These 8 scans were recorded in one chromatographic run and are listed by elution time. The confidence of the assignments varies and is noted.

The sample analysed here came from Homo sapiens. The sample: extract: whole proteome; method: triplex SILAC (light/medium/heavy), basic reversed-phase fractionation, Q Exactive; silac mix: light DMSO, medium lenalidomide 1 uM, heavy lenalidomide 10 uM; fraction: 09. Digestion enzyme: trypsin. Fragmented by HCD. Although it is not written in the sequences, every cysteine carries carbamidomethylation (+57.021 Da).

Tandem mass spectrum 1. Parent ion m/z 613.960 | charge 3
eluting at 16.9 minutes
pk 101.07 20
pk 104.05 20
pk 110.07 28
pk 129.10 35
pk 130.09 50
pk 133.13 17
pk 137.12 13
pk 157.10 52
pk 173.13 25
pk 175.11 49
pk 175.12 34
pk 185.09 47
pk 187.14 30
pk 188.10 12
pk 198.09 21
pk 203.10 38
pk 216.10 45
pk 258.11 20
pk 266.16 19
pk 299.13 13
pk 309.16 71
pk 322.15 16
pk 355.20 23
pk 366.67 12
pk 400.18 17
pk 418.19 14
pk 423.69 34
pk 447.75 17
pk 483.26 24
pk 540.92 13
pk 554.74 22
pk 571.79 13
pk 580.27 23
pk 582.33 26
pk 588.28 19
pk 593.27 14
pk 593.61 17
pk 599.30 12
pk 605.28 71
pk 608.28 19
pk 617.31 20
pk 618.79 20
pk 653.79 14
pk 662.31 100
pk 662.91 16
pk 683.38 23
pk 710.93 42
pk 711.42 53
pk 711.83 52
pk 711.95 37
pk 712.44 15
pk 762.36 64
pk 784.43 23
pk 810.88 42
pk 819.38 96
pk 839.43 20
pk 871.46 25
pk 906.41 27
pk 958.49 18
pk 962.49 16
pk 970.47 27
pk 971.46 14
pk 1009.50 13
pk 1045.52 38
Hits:
#1 TTNTVSKFDNN[Deamidated]GNRDR, 0.99
Monoisotopic mass: 1838.8507 Da; Order not fixed by the main ion series: F8-D9, G12-D15
Peak labels:
pk 101.07 20 <n/a>
pk 104.05 20 <n/a>
pk 110.07 28 <n/a>
pk 129.10 35 <n/a>
pk 130.09 50 <n/a>
pk 133.13 17 <n/a>
pk 137.12 13 <n/a>
pk 157.10 52 <n/a>
pk 173.13 25 <n/a>
pk 175.11 49 <a2>
pk 175.12 34 <y1>
pk 185.09 47 <b2-H2O>
pk 187.14 30 <n/a>
pk 188.10 12 <internal TN-CO>
pk 198.09 21 <internal TN-H2O>
pk 203.10 38 <b2>
pk 216.10 45 <internal TN>
pk 258.11 20 <n/a>
pk 266.16 19 <n/a>
pk 299.13 13 <b3-H2O>
pk 309.16 71 <y5(2+)>
pk 322.15 16 <n/a>
pk 355.20 23 <n/a>
pk 366.67 12 <y6(2+)>
pk 400.18 17 <b4-H2O>
pk 418.19 14 <b4>
pk 423.69 34 <y7(2+)>
pk 447.75 17 <n/a>
pk 483.26 24 <n/a>
pk 540.92 13 <n/a>
pk 554.74 22 <y9(2+)>
pk 571.79 13 <n/a>
pk 580.27 23 <y15(3+)>
pk 582.33 26 <n/a>
pk 588.28 19 <n/a>
pk 593.27 14 <n/a>
pk 593.61 17 <n/a>
pk 599.30 12 <y5-H2O>
pk 605.28 71 <n/a>
pk 608.28 19 <p-NH3(3+)>
pk 617.31 20 <y5>
pk 618.79 20 <y10(2+)>
pk 653.79 14 <y11-NH3(2+)>
pk 662.31 100 <y11(2+)>
pk 662.91 16 <n/a>
pk 683.38 23 <n/a>
pk 710.93 42 <n/a>
pk 711.42 53 <n/a>
pk 711.83 52 <n/a>
pk 711.95 37 <n/a>
pk 712.44 15 <n/a>
pk 762.36 64 <y13(2+)>
pk 784.43 23 <n/a>
pk 810.88 42 <y14-NH3(2+)>
pk 819.38 96 <y14(2+)>
pk 839.43 20 <n/a>
pk 871.46 25 <n/a>
pk 906.41 27 <n/a>
pk 958.49 18 <n/a>
pk 962.49 16 <n/a>
pk 970.47 27 <n/a>
pk 971.46 14 <n/a>
pk 1009.50 13 <n/a>
pk 1045.52 38 <n/a>

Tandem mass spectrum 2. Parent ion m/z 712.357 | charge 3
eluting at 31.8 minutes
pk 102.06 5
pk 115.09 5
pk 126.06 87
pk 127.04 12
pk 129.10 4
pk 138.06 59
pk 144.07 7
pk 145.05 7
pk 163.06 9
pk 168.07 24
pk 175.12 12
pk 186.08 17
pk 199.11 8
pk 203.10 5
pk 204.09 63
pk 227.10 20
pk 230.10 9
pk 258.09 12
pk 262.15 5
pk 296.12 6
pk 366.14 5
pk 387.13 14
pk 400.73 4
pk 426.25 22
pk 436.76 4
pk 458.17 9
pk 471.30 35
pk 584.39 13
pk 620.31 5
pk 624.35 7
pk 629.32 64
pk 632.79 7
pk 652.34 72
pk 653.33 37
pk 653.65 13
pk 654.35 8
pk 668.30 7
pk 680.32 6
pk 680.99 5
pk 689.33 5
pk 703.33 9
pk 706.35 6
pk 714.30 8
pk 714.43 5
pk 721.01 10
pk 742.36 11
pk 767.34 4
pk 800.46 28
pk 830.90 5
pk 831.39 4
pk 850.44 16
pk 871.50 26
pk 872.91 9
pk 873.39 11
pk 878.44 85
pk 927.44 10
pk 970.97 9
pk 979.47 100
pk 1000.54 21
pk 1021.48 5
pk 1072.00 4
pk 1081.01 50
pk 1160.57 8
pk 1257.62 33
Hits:
#1 RTPAPEPEPCEASELPAKR, 0.99
Monoisotopic mass: 2134.0477 Da; Order not fixed by the main ion series: R1-A4, P7-E8, S13-E14, P16-K18
Peak labels:
pk 102.06 5 <immonium E>
pk 115.09 5 <n/a>
pk 126.06 87 <n/a>
pk 127.04 12 <n/a>
pk 129.10 4 <n/a>
pk 138.06 59 <n/a>
pk 144.07 7 <n/a>
pk 145.05 7 <n/a>
pk 163.06 9 <n/a>
pk 168.07 24 <n/a>
pk 175.12 12 <y1>
pk 186.08 17 <n/a>
pk 199.11 8 <n/a>
pk 203.10 5 <n/a>
pk 204.09 63 <n/a>
pk 227.10 20 <n/a>
pk 230.10 9 <n/a>
pk 258.09 12 <n/a>
pk 262.15 5 <b5(2+)>
pk 296.12 6 <n/a>
pk 366.14 5 <n/a>
pk 387.13 14 <internal EPC>
pk 400.73 4 <y7(2+)>
pk 426.25 22 <b4>
pk 436.76 4 <n/a>
pk 458.17 9 <internal PCEA>
pk 471.30 35 <y4>
pk 584.39 13 <y5>
pk 620.31 5 <y11-H2O(2+)>
pk 624.35 7 <n/a>
pk 629.32 64 <y11(2+)>
pk 632.79 7 <b11(2+)>
pk 652.34 72 <b6>
pk 653.33 37 <n/a>
pk 653.65 13 <n/a>
pk 654.35 8 <n/a>
pk 668.30 7 <b12(2+)>
pk 680.32 6 <n/a>
pk 680.99 5 <n/a>
pk 689.33 5 <n/a>
pk 703.33 9 <n/a>
pk 706.35 6 <p-H2O(3+)>
pk 714.30 8 <n/a>
pk 714.43 5 <n/a>
pk 721.01 10 <n/a>
pk 742.36 11 <y13(2+)>
pk 767.34 4 <b14-H2O(2+)>
pk 800.46 28 <y7>
pk 830.90 5 <n/a>
pk 831.39 4 <n/a>
pk 850.44 16 <a8>
pk 871.50 26 <y8>
pk 872.91 9 <n/a>
pk 873.39 11 <n/a>
pk 878.44 85 <b8>
pk 927.44 10 <n/a>
pk 970.97 9 <n/a>
pk 979.47 100 <n/a>
pk 1000.54 21 <y9>
pk 1021.48 5 <n/a>
pk 1072.00 4 <n/a>
pk 1081.01 50 <n/a>
pk 1160.57 8 <y10>
pk 1257.62 33 <y11>

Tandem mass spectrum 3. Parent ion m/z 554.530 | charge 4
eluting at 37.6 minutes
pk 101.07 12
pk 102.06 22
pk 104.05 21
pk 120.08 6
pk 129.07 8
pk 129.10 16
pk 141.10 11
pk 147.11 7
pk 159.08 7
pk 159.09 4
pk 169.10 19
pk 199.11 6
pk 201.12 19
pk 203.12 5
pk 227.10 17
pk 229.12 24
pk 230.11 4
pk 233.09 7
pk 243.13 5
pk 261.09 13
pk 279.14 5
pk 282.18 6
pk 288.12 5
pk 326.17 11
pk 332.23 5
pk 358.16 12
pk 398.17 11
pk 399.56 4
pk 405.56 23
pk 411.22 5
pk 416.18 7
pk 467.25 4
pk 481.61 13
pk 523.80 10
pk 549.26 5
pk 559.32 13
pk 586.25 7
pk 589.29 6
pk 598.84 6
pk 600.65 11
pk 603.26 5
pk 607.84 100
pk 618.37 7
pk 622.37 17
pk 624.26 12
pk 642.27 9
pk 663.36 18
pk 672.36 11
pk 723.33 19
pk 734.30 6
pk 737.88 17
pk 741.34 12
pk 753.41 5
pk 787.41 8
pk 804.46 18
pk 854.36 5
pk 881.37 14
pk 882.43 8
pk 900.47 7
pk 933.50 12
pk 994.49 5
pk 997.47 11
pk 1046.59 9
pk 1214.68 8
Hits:
#1 GATGEPEVMEPALEGTGKEGKK, 0.99
Monoisotopic mass: 2214.0838 Da; Order not fixed by the main ion series: G1-A2, G4-E5, P6-E7, G15-E19, G20-K21
Peak labels:
pk 101.07 12 <a2>
pk 102.06 22 <immonium E>
pk 104.05 21 <immonium M>
pk 120.08 6 <n/a>
pk 129.07 8 <b2>
pk 129.10 16 <y1-H2O>
pk 141.10 11 <internal PA-CO>
pk 147.11 7 <y1>
pk 159.08 7 <internal TG>
pk 159.09 4 <n/a>
pk 169.10 19 <internal PA>
pk 199.11 6 <internal EP-CO>
pk 201.12 19 <internal EV-CO>
pk 203.12 5 <n/a>
pk 227.10 17 <internal EP>
pk 229.12 24 <internal EV>
pk 230.11 4 <b3>
pk 233.09 7 <internal ME-CO>
pk 243.13 5 <internal LE>
pk 261.09 13 <internal ME>
pk 279.14 5 <n/a>
pk 282.18 6 <internal PAL>
pk 288.12 5 <internal TGE>
pk 326.17 11 <internal PEV>
pk 332.23 5 <y3>
pk 358.16 12 <n/a>
pk 398.17 11 <b5-H2O>
pk 399.56 4 <n/a>
pk 405.56 23 <y12(3+)>
pk 411.22 5 <internal EPAL>
pk 416.18 7 <b5>
pk 467.25 4 <y9(2+)>
pk 481.61 13 <n/a>
pk 523.80 10 <y10(2+)>
pk 549.26 5 <n/a>
pk 559.32 13 <y11(2+)>
pk 586.25 7 <internal PEVME>
pk 589.29 6 <n/a>
pk 598.84 6 <y12-H2O(2+)>
pk 600.65 11 <y17(3+)>
pk 603.26 5 <n/a>
pk 607.84 100 <y12(2+)>
pk 618.37 7 <n/a>
pk 622.37 17 <n/a>
pk 624.26 12 <b7-H2O>
pk 642.27 9 <b7>
pk 663.36 18 <y13-H2O(2+)>
pk 672.36 11 <y13(2+)>
pk 723.33 19 <b8-H2O>
pk 734.30 6 <n/a>
pk 737.88 17 <y14(2+)>
pk 741.34 12 <b8>
pk 753.41 5 <n/a>
pk 787.41 8 <y15(2+)>
pk 804.46 18 <y8>
pk 854.36 5 <n/a>
pk 881.37 14 <n/a>
pk 882.43 8 <n/a>
pk 900.47 7 <y17(2+)>
pk 933.50 12 <y9>
pk 994.49 5 <n/a>
pk 997.47 11 <n/a>
pk 1046.59 9 <y10>
pk 1214.68 8 <y12>

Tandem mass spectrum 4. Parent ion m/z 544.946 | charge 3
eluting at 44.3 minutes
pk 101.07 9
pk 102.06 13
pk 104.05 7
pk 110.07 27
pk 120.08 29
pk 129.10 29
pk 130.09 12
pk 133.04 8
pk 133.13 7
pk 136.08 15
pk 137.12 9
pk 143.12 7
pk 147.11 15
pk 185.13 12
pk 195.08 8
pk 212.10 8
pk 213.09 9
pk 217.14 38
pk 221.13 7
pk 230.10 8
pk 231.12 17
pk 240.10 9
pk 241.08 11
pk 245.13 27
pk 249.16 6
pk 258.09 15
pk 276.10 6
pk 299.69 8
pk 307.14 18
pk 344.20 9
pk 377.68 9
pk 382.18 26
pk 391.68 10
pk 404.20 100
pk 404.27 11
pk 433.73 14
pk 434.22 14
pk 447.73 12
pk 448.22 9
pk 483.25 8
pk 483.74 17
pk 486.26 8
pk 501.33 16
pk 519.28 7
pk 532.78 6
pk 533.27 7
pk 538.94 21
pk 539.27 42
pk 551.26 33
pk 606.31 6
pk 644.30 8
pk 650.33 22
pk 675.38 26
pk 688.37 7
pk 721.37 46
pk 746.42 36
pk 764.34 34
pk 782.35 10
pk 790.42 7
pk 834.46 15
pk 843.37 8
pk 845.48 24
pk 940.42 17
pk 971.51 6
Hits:
#1 QEEFKHIAVFPCK, 0.99
Monoisotopic mass: 1631.8130 Da; Order not fixed by the main ion series: Q1-E2, E3-K5
Peak labels:
pk 101.07 9 <a1>
pk 102.06 13 <immonium E>
pk 104.05 7 <n/a>
pk 110.07 27 <immonium H>
pk 120.08 29 <immonium F>
pk 129.10 29 <y1-H2O>
pk 130.09 12 <y1-NH3>
pk 133.04 8 <immonium C(cam)>
pk 133.13 7 <n/a>
pk 136.08 15 <n/a>
pk 137.12 9 <n/a>
pk 143.12 7 <n/a>
pk 147.11 15 <y1>
pk 185.13 12 <internal IA>
pk 195.08 8 <n/a>
pk 212.10 8 <n/a>
pk 213.09 9 <n/a>
pk 217.14 38 <n/a>
pk 221.13 7 <n/a>
pk 230.10 8 <internal PC-CO>
pk 231.12 17 <n/a>
pk 240.10 9 <b2-H2O>
pk 241.08 11 <b2-NH3>
pk 245.13 27 <n/a>
pk 249.16 6 <n/a>
pk 258.09 15 <internal PC>
pk 276.10 6 <n/a>
pk 299.69 8 <n/a>
pk 307.14 18 <y2>
pk 344.20 9 <n/a>
pk 377.68 9 <n/a>
pk 382.18 26 <n/a>
pk 391.68 10 <b6-NH3(2+)>
pk 404.20 100 <y3>
pk 404.27 11 <n/a>
pk 433.73 14 <n/a>
pk 434.22 14 <n/a>
pk 447.73 12 <b7-H2O(2+)>
pk 448.22 9 <b7-NH3(2+)>
pk 483.25 8 <b8-H2O(2+)>
pk 483.74 17 <b8-NH3(2+)>
pk 486.26 8 <y8(2+)>
pk 501.33 16 <n/a>
pk 519.28 7 <n/a>
pk 532.78 6 <b9-H2O(2+)>
pk 533.27 7 <b9-NH3(2+)>
pk 538.94 21 <p-H2O(3+)>
pk 539.27 42 <p-NH3(3+)>
pk 551.26 33 <y4>
pk 606.31 6 <b10-H2O(2+)>
pk 644.30 8 <b5-H2O>
pk 650.33 22 <y5>
pk 675.38 26 <n/a>
pk 688.37 7 <y11(2+)>
pk 721.37 46 <y6>
pk 746.42 36 <n/a>
pk 764.34 34 <n/a>
pk 782.35 10 <b6-NH3>
pk 790.42 7 <n/a>
pk 834.46 15 <y7>
pk 843.37 8 <n/a>
pk 845.48 24 <n/a>
pk 940.42 17 <n/a>
pk 971.51 6 <y8>

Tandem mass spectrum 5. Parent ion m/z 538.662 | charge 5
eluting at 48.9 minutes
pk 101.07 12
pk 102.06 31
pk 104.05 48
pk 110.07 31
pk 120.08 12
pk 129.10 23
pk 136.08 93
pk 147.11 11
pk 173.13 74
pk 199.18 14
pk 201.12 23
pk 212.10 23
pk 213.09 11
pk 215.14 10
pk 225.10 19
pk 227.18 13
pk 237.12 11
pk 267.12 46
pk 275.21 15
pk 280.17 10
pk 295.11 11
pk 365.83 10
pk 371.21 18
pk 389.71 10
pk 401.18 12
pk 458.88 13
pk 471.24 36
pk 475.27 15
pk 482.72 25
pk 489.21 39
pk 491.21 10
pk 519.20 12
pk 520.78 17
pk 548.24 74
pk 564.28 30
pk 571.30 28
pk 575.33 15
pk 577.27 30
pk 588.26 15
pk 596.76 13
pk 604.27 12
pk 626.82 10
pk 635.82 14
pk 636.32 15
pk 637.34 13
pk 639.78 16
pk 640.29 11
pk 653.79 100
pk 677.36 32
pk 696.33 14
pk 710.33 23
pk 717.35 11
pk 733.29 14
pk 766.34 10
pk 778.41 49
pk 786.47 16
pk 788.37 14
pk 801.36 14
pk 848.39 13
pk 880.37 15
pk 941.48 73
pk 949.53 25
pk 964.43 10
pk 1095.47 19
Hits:
#1 MYSHPLHNDPNLETVYTLCEKK, 0.99
Monoisotopic mass: 2688.2676 Da; Order not fixed by the main ion series: M1-Y2, S3-H4, P5-D9, C19-E20
Peak labels:
pk 101.07 12 <n/a>
pk 102.06 31 <immonium E>
pk 104.05 48 <immonium M>
pk 110.07 31 <immonium H>
pk 120.08 12 <n/a>
pk 129.10 23 <y1-H2O>
pk 136.08 93 <immonium Y>
pk 147.11 11 <y1>
pk 173.13 74 <internal TV-CO>
pk 199.18 14 <n/a>
pk 201.12 23 <internal TV>
pk 212.10 23 <internal PN>
pk 213.09 11 <internal DP>
pk 215.14 10 <internal TL>
pk 225.10 19 <internal SH>
pk 227.18 13 <n/a>
pk 237.12 11 <n/a>
pk 267.12 46 <a2>
pk 275.21 15 <y2>
pk 280.17 10 <n/a>
pk 295.11 11 <b2>
pk 365.83 10 <b9(3+)>
pk 371.21 18 <n/a>
pk 389.71 10 <y6(2+)>
pk 401.18 12 <n/a>
pk 458.88 13 <n/a>
pk 471.24 36 <y7(2+)>
pk 475.27 15 <n/a>
pk 482.72 25 <n/a>
pk 489.21 39 <n/a>
pk 491.21 10 <a4>
pk 519.20 12 <b4>
pk 520.78 17 <y8(2+)>
pk 548.24 74 <b9(2+)>
pk 564.28 30 <y4>
pk 571.30 28 <y9(2+)>
pk 575.33 15 <n/a>
pk 577.27 30 <internal PLHND>
pk 588.26 15 <n/a>
pk 596.76 13 <b10(2+)>
pk 604.27 12 <n/a>
pk 626.82 10 <y10-H2O(2+)>
pk 635.82 14 <y10(2+)>
pk 636.32 15 <y10(2+) M+1>
pk 637.34 13 <n/a>
pk 639.78 16 <n/a>
pk 640.29 11 <n/a>
pk 653.79 100 <b11(2+)>
pk 677.36 32 <y5>
pk 696.33 14 <n/a>
pk 710.33 23 <b12(2+)>
pk 717.35 11 <n/a>
pk 733.29 14 <n/a>
pk 766.34 10 <b13-NH3(2+)>
pk 778.41 49 <y6>
pk 786.47 16 <n/a>
pk 788.37 14 <n/a>
pk 801.36 14 <n/a>
pk 848.39 13 <b21(3+)>
pk 880.37 15 <n/a>
pk 941.48 73 <y7>
pk 949.53 25 <n/a>
pk 964.43 10 <n/a>
pk 1095.47 19 <b9>

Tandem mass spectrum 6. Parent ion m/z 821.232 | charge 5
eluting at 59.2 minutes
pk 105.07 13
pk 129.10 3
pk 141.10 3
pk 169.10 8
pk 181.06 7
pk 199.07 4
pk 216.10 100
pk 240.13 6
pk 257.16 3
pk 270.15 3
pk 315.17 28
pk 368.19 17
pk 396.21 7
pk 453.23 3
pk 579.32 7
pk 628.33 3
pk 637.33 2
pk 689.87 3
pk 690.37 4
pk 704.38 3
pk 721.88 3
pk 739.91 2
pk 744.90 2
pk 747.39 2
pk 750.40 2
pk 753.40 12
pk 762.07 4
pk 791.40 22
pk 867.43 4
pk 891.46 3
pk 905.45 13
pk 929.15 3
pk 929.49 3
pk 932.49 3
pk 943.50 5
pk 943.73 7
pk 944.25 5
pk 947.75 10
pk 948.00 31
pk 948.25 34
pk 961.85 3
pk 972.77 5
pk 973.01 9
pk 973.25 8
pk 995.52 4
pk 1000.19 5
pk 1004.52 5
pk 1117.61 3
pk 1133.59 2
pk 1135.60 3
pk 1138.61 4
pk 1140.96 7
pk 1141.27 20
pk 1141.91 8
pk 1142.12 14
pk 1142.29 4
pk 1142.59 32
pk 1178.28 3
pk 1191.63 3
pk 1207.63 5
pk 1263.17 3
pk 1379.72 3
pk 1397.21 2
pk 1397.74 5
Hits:
#1 SQVPAAQPTAETKPATAAVPTSQSVKHETALVNPDSFGIR, 0.60
Peak labels:
pk 105.07 13 <n/a>
pk 129.10 3 <n/a>
pk 141.10 3 <n/a>
pk 169.10 8 <n/a>
pk 181.06 7 <n/a>
pk 199.07 4 <b2-NH3>
pk 216.10 100 <b2>
pk 240.13 6 <internal PAA>
pk 257.16 3 <n/a>
pk 270.15 3 <internal PTA>
pk 315.17 28 <b3>
pk 368.19 17 <internal PAAQ>
pk 396.21 7 <y7(2+)>
pk 453.23 3 <y8(2+)>
pk 579.32 7 <y5>
pk 628.33 3 <internal PTAETK>
pk 637.33 2 <n/a>
pk 689.87 3 <n/a>
pk 690.37 4 <n/a>
pk 704.38 3 <n/a>
pk 721.88 3 <n/a>
pk 739.91 2 <n/a>
pk 744.90 2 <n/a>
pk 747.39 2 <n/a>
pk 750.40 2 <n/a>
pk 753.40 12 <n/a>
pk 762.07 4 <n/a>
pk 791.40 22 <y7>
pk 867.43 4 <n/a>
pk 891.46 3 <n/a>
pk 905.45 13 <y8>
pk 929.15 3 <n/a>
pk 929.49 3 <n/a>
pk 932.49 3 <n/a>
pk 943.50 5 <n/a>
pk 943.73 7 <n/a>
pk 944.25 5 <n/a>
pk 947.75 10 <n/a>
pk 948.00 31 <n/a>
pk 948.25 34 <n/a>
pk 961.85 3 <n/a>
pk 972.77 5 <n/a>
pk 973.01 9 <n/a>
pk 973.25 8 <n/a>
pk 995.52 4 <n/a>
pk 1000.19 5 <n/a>
pk 1004.52 5 <y9>
pk 1117.61 3 <y10>
pk 1133.59 2 <n/a>
pk 1135.60 3 <n/a>
pk 1138.61 4 <n/a>
pk 1140.96 7 <n/a>
pk 1141.27 20 <n/a>
pk 1141.91 8 <n/a>
pk 1142.12 14 <n/a>
pk 1142.29 4 <n/a>
pk 1142.59 32 <n/a>
pk 1178.28 3 <n/a>
pk 1191.63 3 <y22(2+)>
pk 1207.63 5 <n/a>
pk 1263.17 3 <n/a>
pk 1379.72 3 <n/a>
pk 1397.21 2 <n/a>
pk 1397.74 5 <n/a>

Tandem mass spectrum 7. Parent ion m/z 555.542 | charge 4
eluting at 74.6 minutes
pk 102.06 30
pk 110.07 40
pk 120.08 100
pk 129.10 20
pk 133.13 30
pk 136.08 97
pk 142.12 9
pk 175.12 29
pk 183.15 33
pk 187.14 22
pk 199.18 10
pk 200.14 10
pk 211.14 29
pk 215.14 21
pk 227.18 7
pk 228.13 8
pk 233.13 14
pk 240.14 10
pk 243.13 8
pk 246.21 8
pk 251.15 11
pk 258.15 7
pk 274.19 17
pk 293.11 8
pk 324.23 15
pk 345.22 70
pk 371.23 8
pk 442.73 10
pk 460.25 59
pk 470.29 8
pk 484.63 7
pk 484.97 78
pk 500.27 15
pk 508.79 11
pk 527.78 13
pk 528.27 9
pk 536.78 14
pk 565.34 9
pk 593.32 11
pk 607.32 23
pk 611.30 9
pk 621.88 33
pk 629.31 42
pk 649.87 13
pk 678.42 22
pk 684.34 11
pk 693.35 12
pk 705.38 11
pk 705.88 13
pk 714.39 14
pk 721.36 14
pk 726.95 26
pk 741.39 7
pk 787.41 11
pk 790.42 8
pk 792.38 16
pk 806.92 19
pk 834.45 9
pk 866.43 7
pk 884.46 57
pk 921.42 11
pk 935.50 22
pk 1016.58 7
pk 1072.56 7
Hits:
#1 KEIEEYELLHTLNFDAVR, 0.99
Monoisotopic mass: 2218.1270 Da; Order not fixed by the main ion series: K1-E2
Peak labels:
pk 102.06 30 <immonium E>
pk 110.07 40 <immonium H>
pk 120.08 100 <immonium F>
pk 129.10 20 <n/a>
pk 133.13 30 <n/a>
pk 136.08 97 <immonium Y>
pk 142.12 9 <n/a>
pk 175.12 29 <y1>
pk 183.15 33 <n/a>
pk 187.14 22 <internal TL-CO>
pk 199.18 10 <internal LL-CO>
pk 200.14 10 <internal LN-CO>
pk 211.14 29 <n/a>
pk 215.14 21 <internal TL>
pk 227.18 7 <internal LL>
pk 228.13 8 <internal LN>
pk 233.13 14 <n/a>
pk 240.14 10 <b2-H2O>
pk 243.13 8 <internal EI>
pk 246.21 8 <n/a>
pk 251.15 11 <internal LH>
pk 258.15 7 <b2>
pk 274.19 17 <y2>
pk 293.11 8 <internal EY>
pk 324.23 15 <n/a>
pk 345.22 70 <y3>
pk 371.23 8 <b3>
pk 442.73 10 <n/a>
pk 460.25 59 <y4>
pk 470.29 8 <n/a>
pk 484.63 7 <n/a>
pk 484.97 78 <n/a>
pk 500.27 15 <b4>
pk 508.79 11 <n/a>
pk 527.78 13 <y9-H2O(2+)>
pk 528.27 9 <y9-NH3(2+)>
pk 536.78 14 <y9(2+)>
pk 565.34 9 <n/a>
pk 593.32 11 <y10(2+)>
pk 607.32 23 <y5>
pk 611.30 9 <b5-H2O>
pk 621.88 33 <n/a>
pk 629.31 42 <b5>
pk 649.87 13 <y11(2+)>
pk 678.42 22 <n/a>
pk 684.34 11 <b11-H2O(2+)>
pk 693.35 12 <b11(2+)>
pk 705.38 11 <y12-H2O(2+)>
pk 705.88 13 <y12-NH3(2+)>
pk 714.39 14 <y12(2+)>
pk 721.36 14 <y6>
pk 726.95 26 <n/a>
pk 741.39 7 <n/a>
pk 787.41 11 <y13-NH3(2+)>
pk 790.42 8 <n/a>
pk 792.38 16 <b6>
pk 806.92 19 <b13(2+)>
pk 834.45 9 <y7>
pk 866.43 7 <n/a>
pk 884.46 57 <n/a>
pk 921.42 11 <b7>
pk 935.50 22 <y8>
pk 1016.58 7 <n/a>
pk 1072.56 7 <y9>

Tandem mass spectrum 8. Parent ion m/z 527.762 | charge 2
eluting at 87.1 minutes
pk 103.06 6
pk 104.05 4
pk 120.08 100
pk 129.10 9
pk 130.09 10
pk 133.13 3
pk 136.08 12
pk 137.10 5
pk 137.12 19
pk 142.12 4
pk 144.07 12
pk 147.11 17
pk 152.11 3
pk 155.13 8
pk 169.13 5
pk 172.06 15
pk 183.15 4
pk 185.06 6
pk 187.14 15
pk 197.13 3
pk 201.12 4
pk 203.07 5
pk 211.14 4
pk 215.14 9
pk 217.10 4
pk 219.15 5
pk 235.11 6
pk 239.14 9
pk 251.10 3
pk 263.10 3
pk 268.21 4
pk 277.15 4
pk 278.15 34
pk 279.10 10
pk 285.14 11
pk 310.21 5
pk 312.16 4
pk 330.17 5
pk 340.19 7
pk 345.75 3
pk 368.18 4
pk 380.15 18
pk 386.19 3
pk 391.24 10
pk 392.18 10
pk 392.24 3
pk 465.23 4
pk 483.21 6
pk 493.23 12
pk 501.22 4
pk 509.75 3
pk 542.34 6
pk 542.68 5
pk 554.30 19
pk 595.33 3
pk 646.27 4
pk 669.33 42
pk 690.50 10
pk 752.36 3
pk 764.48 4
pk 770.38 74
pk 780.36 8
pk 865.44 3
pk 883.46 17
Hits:
#1 [Acetyl]-ELTDYLMK, 0.99
Monoisotopic mass: 1053.5052 Da; Order not fixed by the main ion series: none
Peak labels:
pk 103.06 6 <n/a>
pk 104.05 4 <immonium M>
pk 120.08 100 <n/a>
pk 129.10 9 <y1-H2O>
pk 130.09 10 <y1-NH3>
pk 133.13 3 <n/a>
pk 136.08 12 <immonium Y>
pk 137.10 5 <n/a>
pk 137.12 19 <n/a>
pk 142.12 4 <n/a>
pk 144.07 12 <a1>
pk 147.11 17 <y1>
pk 152.11 3 <n/a>
pk 155.13 8 <n/a>
pk 169.13 5 <n/a>
pk 172.06 15 <b1>
pk 183.15 4 <n/a>
pk 185.06 6 <n/a>
pk 187.14 15 <internal LT-CO>
pk 197.13 3 <internal LT-H2O>
pk 201.12 4 <n/a>
pk 203.07 5 <n/a>
pk 211.14 4 <n/a>
pk 215.14 9 <internal LT>
pk 217.10 4 <n/a>
pk 219.15 5 <n/a>
pk 235.11 6 <n/a>
pk 239.14 9 <n/a>
pk 251.10 3 <internal DY-CO>
pk 263.10 3 <n/a>
pk 268.21 4 <n/a>
pk 277.15 4 <internal YL>
pk 278.15 34 <y2>
pk 279.10 10 <internal DY>
pk 285.14 11 <b2>
pk 310.21 5 <n/a>
pk 312.16 4 <internal LTD-H2O>
pk 330.17 5 <internal LTD>
pk 340.19 7 <n/a>
pk 345.75 3 <n/a>
pk 368.18 4 <b3-H2O>
pk 380.15 18 <internal TDY>
pk 386.19 3 <b3>
pk 391.24 10 <y3>
pk 392.18 10 <internal DYL>
pk 392.24 3 <n/a>
pk 465.23 4 <n/a>
pk 483.21 6 <b4-H2O>
pk 493.23 12 <internal LTDY>
pk 501.22 4 <b4>
pk 509.75 3 <n/a>
pk 542.34 6 <n/a>
pk 542.68 5 <n/a>
pk 554.30 19 <y4>
pk 595.33 3 <n/a>
pk 646.27 4 <b5-H2O>
pk 669.33 42 <y5>
pk 690.50 10 <n/a>
pk 752.36 3 <y6-H2O>
pk 764.48 4 <n/a>
pk 770.38 74 <y6>
pk 780.36 8 <n/a>
pk 865.44 3 <y7-H2O>
pk 883.46 17 <y7>